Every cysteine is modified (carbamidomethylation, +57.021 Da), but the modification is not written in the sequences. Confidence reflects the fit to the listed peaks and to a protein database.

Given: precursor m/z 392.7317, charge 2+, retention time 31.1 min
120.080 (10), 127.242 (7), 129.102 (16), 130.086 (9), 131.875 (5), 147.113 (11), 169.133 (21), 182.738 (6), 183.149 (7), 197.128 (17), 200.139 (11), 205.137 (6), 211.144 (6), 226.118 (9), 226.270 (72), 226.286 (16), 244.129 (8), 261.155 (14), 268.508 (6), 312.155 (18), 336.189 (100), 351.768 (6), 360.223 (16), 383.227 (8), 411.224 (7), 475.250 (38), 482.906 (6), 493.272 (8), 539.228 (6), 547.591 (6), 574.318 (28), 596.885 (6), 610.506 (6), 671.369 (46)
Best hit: IPVDVNK
Match confidence: very strong
Molecular formula: C35H61N9O11
Error: -0.3 ppm
Explained intensity: 64%
Protein match: cysteine desulfurase (CHLRE_02g146250v5, A0A2K3E3W0)
Position in protein: 245-251
Taxon: Chlamydomonas reinhardtii
Measured neutral mass: 783.449 Da
Order not fixed by the main ion series: none
Assignments:
147.113: y1
261.155: y2
360.223: y3
475.250: y4
574.318: y5
671.369: y6
336.189: y6^2
211.144: b2
129.102: y1-H2O
130.086: y1-NH3
244.129: y2-NH3
183.149: a2
169.133: internal PV-CO
197.128: internal PV
312.155: internal PVD
411.224: internal PVDV

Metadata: The study covers Synechocystis sp. PCC 6803 and Chlamydomonas reinhardtii. Conditions of this sample: extract: co-immunoprecipitation eluate, in-gel trypsin digest. Proteins were subjected to digestion with trypsin. MS2 fragmentation method: HCD.